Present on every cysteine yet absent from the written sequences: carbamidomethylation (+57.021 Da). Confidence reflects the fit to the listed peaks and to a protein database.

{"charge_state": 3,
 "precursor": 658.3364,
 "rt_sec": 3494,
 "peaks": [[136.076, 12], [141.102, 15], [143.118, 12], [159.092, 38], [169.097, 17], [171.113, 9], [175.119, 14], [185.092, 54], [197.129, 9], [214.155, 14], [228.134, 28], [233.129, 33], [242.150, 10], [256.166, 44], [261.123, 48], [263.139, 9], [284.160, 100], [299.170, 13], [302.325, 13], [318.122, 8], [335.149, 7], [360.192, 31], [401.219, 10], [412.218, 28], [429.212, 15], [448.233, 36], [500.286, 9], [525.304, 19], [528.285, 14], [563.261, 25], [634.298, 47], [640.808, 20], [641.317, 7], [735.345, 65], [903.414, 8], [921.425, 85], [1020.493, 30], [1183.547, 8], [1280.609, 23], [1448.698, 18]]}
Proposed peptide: [Acetyl]-AAVQLPAPYVWTADICR
Conf.: 0.99
Molecular formula: C90H137N23O25S
Intensity explained: 95%
Bond coverage: 14 of 16
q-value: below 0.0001
Precursor neutral mass: 1971.987 Da
Residues the ladder does not order: A1-A2, P6-A7
Peak assignments:
b3: 284.160
y7: 921.425
y6: 735.345
b2: 185.092
int PY: 261.123
y5: 634.298
a3: 256.166
imm(W): 159.092
y3: 448.233
int PY-CO: 233.129
int PYV: 360.192
y8: 1020.493
b4: 412.218
int VQ: 228.134
y4: 563.261
y10: 1280.609
y10^2+: 640.808
b5: 525.304
y12: 1448.698
int PA: 169.097
int PA-CO: 141.102
int PAPY: 429.212
int QL-CO: 214.155
y1: 175.119
int PAPYV: 528.285
int AVQ: 299.170
imm(Y): 136.076
int AV-CO: 143.118
int QL: 242.150
int AV: 171.113
int YV: 263.139
y9: 1183.547
y2-NH3: 318.122
y7-H2O: 903.414
y2: 335.149

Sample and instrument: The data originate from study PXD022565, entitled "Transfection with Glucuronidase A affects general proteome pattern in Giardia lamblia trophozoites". Organism(s): Giardia duodenalis assemblage B. Experimental condition: strain: WBC6; material: trophozoites; genotype: wild type (untransfected); medium: modified TYI-S-33. The digesting enzyme was trypsin. Peptides were fragmented with HCD and the spectra were recorded on Q Exactive HF.